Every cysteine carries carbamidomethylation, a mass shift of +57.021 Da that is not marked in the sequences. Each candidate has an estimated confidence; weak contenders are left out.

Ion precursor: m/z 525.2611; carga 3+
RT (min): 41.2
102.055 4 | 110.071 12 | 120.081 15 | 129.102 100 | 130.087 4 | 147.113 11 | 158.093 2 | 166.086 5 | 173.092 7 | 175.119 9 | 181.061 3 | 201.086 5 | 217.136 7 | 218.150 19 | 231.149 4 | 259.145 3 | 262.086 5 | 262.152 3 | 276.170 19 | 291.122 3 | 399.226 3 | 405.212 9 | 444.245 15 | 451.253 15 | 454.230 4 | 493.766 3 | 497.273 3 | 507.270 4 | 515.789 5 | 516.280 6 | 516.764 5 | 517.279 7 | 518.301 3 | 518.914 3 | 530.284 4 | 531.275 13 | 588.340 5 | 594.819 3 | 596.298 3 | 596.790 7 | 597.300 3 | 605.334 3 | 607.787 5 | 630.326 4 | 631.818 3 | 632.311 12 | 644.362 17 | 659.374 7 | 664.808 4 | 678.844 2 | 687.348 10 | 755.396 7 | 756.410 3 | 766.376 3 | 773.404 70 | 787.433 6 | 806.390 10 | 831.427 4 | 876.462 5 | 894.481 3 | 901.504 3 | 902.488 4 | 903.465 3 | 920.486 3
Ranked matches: {"AENAEIWDKEGRR": 0.90}
Intensity explained: 10%
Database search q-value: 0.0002
Order not shown by the fragments: A1-E2, A4-E5, I6-K9, E10-R12
Identified fragments: y11^2 = 687.348, y1 = 175.119, y4 = 517.279, a2 = 173.092, b2 = 201.086, y10^2 = 630.326, immonium E = 102.055, y8^2 = 530.284, y4^2 = 259.145, y1-17 = 158.093, y11-17^2 = 678.844
Apparently also in the isolation window: FKELSPEAK, 2+, precursor 524.79. Ions: y1 = 147.113, y2 = 218.150, b2 = 276.170, b3 = 405.212, y4 = 444.245, y5 = 531.275, y6 = 644.362, y7 = 773.404, b7 = 831.427

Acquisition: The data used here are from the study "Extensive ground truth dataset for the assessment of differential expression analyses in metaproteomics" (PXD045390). Proteins were subjected to digestion with trypsin. The instrument was Orbitrap Exploris 480, and the fragmentation method was HCD.